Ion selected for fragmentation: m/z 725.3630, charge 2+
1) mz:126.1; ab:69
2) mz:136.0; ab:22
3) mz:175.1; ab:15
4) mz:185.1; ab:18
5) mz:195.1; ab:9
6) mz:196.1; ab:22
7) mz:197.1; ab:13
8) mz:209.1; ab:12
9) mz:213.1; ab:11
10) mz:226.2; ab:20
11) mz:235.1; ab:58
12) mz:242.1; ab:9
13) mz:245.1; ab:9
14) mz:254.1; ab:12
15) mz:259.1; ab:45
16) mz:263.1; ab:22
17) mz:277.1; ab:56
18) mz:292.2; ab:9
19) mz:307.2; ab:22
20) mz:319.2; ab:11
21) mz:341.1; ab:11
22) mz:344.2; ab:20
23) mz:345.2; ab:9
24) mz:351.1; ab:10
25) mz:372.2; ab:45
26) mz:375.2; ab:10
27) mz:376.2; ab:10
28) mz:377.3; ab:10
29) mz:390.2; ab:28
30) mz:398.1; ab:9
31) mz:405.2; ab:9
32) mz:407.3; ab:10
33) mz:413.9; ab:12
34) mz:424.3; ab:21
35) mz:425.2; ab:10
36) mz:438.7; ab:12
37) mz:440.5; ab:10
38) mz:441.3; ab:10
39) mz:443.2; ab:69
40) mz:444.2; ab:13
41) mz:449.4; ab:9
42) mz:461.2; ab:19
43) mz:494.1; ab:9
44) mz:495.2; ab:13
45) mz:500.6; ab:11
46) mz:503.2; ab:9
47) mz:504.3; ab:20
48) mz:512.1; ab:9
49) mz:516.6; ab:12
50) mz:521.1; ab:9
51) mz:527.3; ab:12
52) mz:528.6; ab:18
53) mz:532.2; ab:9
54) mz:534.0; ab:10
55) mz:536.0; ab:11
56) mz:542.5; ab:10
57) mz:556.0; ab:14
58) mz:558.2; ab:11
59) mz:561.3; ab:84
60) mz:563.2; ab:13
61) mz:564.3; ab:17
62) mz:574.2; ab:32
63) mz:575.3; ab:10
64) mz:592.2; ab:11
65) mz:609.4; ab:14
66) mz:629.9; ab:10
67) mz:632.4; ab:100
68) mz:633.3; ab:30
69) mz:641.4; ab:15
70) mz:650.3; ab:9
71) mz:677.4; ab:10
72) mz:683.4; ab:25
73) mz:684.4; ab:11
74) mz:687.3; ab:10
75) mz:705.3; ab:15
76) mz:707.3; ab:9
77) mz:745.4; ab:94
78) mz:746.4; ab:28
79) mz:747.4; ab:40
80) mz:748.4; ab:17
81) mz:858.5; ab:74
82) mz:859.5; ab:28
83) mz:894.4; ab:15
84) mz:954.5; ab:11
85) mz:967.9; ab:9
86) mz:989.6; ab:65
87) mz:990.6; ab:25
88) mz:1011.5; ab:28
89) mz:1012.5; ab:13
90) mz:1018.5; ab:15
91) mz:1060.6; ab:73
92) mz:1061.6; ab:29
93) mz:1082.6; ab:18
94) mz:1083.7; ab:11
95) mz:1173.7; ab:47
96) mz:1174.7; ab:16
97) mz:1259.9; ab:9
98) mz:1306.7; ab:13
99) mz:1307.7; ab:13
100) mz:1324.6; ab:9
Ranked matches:
  EM(+15.99)IAMLLAGGQGSR (confident, 99%)
Calculated mass: 1448.7116 Da; Cleavages seen: 10 of 13; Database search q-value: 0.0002; Protein match: Glucose-1-phosphate adenylyltransferase (glgC, Q9L385); Location: 5-18; Organism: Ruminiclostridium cellulolyticum; Precursor neutral mass: 1448.711 Da; Stretches of unproven order: E1-M2, G10-Q11, G12-S13
Fragment assignments: 175.1 y1, 245.1 y2-17, 259.1 b2-18, 277.1 b2, 319.2 y3, 372.2 b3-18, 390.2 b3, 443.2 b4-18, 444.2 b4-18 isotope, 461.2 b4, 504.3 y5, 561.3 y6, 564.3 a5, 574.2 b5-18, 575.3 b5-18 isotope, 592.2 b5, 632.4 y7, 633.3 y7 isotope, 677.4 a6, 687.3 b6-18, 705.3 b6, 745.4 y8, 746.4 y8 isotope, 858.5 y9, 859.5 y9 isotope, 989.6 y10, 990.6 y10 isotope, 1060.6 y11, 1061.6 y11 isotope, 1173.7 y12, 1174.7 y12 isotope

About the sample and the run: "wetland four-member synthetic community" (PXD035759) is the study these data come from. Conditions of this sample: organism: Ruminiclostridium cellulolyticum + Desulfovibrio vulgaris + Methanospirillum hungatei + Methanosaeta concilii; strain: H10 + Hildenborough + JF-1 + GP6; material: cells (quad-culture cell pellet); medium: modified VM medium with 10 g/L cellulose. Enzyme used for proteolysis: trypsin. Acquired on LTQ Orbitrap Elite with HCD. Low-resolution MS/MS; allow 0.5 m/z on fragment masses.